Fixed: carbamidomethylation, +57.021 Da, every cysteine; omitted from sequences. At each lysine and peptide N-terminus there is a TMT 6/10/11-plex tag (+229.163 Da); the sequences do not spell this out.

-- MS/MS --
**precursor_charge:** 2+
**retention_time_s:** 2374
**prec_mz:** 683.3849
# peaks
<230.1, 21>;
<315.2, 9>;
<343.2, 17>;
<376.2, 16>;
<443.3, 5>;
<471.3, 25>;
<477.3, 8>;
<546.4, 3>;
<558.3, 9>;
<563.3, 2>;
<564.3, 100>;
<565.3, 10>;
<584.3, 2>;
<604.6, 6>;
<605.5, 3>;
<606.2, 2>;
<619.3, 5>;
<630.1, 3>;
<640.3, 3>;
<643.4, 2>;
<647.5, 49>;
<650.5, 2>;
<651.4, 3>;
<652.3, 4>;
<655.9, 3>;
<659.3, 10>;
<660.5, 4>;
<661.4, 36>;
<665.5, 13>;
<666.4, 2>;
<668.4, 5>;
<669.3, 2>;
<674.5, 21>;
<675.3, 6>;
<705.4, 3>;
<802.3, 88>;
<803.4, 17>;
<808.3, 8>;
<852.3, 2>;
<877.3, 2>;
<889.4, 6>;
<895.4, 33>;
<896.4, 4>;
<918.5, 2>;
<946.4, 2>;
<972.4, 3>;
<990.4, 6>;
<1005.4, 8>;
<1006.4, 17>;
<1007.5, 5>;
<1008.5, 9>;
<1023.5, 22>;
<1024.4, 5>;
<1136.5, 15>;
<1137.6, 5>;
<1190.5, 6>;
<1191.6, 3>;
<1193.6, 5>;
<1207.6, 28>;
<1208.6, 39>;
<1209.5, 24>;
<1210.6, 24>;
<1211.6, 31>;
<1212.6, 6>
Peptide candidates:
1. LQSEDSTK, 99%
Mods: only the fixed ones
Elemental formula: C52[13C]8H102N12[15N]2O21
Monoisotopic mass: 1364.7553 Da
Precursor error: -0.0 ppm
Matched intensity: 55%
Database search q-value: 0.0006
Protein match: Tyrosine-protein kinase BAZ1B (Baz1b, Q9Z277)
Taxon: Mus musculus
Measured neutral mass: 1364.755 Da
Order taken from the database: E4-D5
Fragment matches: 315.2 (a1) | 343.2 (b1) | 376.2 (y1) | 443.3 (a2) | 471.3 (b2) | 477.3 (y2) | 546.4 (y3-H2O) | 558.3 (b3) | 564.3 (y3) | 565.3 (y3 M+1) | 659.3 (a4) | 669.3 (b4-H2O) | 674.5 (precursor-H2O++) | 802.3 (b5) | 803.4 (b5 M+1) | 808.3 (y5) | 877.3 (y6-H2O) | 889.4 (b6) | 895.4 (y6) | 896.4 (y6 M+1) | 972.4 (b7-H2O) | 990.4 (b7) | 1005.4 (y7-H2O) | 1006.4 (y7-NH3) | 1007.5 (y7-NH3 M+1) | 1023.5 (y7) | 1024.4 (y7 M+1)

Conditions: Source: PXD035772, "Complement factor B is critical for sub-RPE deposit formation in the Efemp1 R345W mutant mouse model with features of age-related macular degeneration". Organism(s): Mus musculus. Digestion: trypsin. Measured on Orbitrap Fusion Lumos (CID). Expect fragment mass errors of up to 0.5 m/z.